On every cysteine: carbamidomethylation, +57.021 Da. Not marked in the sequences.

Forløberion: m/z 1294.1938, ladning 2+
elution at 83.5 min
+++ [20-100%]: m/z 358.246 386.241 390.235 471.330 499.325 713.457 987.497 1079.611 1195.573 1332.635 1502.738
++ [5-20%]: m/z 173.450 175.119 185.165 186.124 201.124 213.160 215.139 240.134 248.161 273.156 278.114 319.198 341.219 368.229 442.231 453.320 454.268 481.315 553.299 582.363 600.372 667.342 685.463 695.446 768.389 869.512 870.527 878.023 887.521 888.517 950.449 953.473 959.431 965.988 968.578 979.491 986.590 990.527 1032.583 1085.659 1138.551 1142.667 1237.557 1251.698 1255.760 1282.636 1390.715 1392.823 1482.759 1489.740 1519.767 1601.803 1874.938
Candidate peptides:
1) KGSIITLSSVVGLHGNAGQTNYAATK (confidence 0.99)
Modifications: none
Molecular formula: C112H187N33O37
Intensity explained: 56%
Bond coverage: 19 of 25
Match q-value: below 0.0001
Protein match: 3-oxoacyl-[acyl-carrier-protein] reductase (fabG, D5RE93)
Location: 130-155
Organism: Fusobacterium nucleatum
Precursor neutral mass: 2586.373 Da
Order not shown by the fragments: K1-G2, G12-L13, N16-A17, G18-Q19, T25-K26
Explained peaks:
ion	m/z
y_2 +TK	248.161
y_3 +A	319.198
y_4 +A	390.235
y_5 +Y	553.299
y_6 +N	667.342
y_7 +T	768.389
y_9 +GQ	953.473
y_11 +NA	1138.551
y_12 +G	1195.573
y_13 +H	1332.635
y_15 +GL	1502.738
y_16 +V	1601.803
y_19 +SSV	1874.938
b_2 +KG	186.124
b_3 +S	273.156
b_4 +I	386.241
b_5 +I	499.325
b_6 +T	600.372
b_7 +L	713.457
b_9 +SS	887.521
b_10 +V	986.590
b_11 +V	1085.659
b_13 +GL	1255.760
b_14 +H	1392.823
b_4-H2O	368.229
b_5-H2O	481.315
b_6-H2O	582.363
b_7-H2O	695.446
b_9-H2O	869.512
b_10-H2O	968.578
a_4	358.246
a_5	471.330
a_7	685.463
internal-SI	201.124
internal-IT	215.139
internal-NY	278.114

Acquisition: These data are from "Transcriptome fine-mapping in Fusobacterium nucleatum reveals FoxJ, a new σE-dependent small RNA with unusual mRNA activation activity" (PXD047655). Organism of origin: Fusobacterium nucleatum subsp. nucleatum ATCC 23726. Recorded for this sample: strain: ATCC 23726; material: cells; genome: NZ_CP028109.1. Peptides were produced with trypsin as the protease. Run on Orbitrap Fusion, fragmented with HCD.